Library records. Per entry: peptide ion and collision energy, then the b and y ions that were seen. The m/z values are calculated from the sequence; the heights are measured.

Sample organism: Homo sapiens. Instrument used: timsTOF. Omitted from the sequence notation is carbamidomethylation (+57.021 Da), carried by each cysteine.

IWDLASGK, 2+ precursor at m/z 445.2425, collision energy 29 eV
291.1663 80 y3
300.1707 24 b2
362.2034 100 y4
415.1976 76 b3
475.2875 41 y5
590.3144 89 y6
776.3937 85 y7

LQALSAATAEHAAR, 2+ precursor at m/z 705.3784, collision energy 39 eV
242.1499 18 b2
313.1870 52 b3
426.2711 27 b4
454.2521 56 y4
513.3031 16 b5
583.2947 23 y5
584.3402 32 b6
654.3318 14 y6
755.3795 35 y7
826.4166 77 y8
897.4537 45 y9
984.4857 67 y10
1097.5698 40 y11
1168.6069 100 y12

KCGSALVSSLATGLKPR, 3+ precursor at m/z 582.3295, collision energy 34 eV
371.7321 59 y7++
400.2667 81 y3
504.2235 59 b5
513.3508 83 y4
570.3722 100 y5
617.3076 96 b6
621.3824 57 y12++
671.4199 87 y6
716.3760 51 b7
742.4570 63 y7
855.5411 58 y8
890.4400 82 b9
942.5731 67 y9
1003.5241 27 b10
1029.6051 19 y10
1312.7947 16 y13

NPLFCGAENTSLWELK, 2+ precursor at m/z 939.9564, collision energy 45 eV
260.1969 53 y2
325.1870 60 b3
389.2395 72 y3
472.2554 71 b4
575.3188 80 y4
632.2861 42 b5
688.4028 65 y5
689.3076 57 b6
760.3447 50 b7
775.4349 22 y6
889.3873 100 b8
990.5255 63 y8
1104.4779 19 b10
1119.5681 10 y9
1190.6052 10 y10
1191.5099 32 b11
1247.6266 72 y11
1407.6573 21 y12
1554.7257 19 y13
1667.8098 38 y14

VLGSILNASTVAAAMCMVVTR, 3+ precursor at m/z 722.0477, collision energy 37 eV
276.1666 100 y2
375.2350 99 y3
470.2973 88 b5
474.3035 79 y4
605.3439 58 y5
697.4243 24 b7
765.3746 71 y6
768.4614 46 b8
896.4151 24 y7
956.5411 72 b10
967.4522 63 y8
1038.4893 54 y9
1109.5264 9 y10

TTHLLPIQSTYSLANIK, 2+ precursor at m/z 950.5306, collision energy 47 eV
260.1969 68 y2
340.1616 83 b3
374.2398 20 y3
453.2456 84 b4
566.3297 100 b5
663.3824 34 b6
808.4564 38 y7
996.5360 88 y9
1124.5946 50 y10
1334.7314 9 y12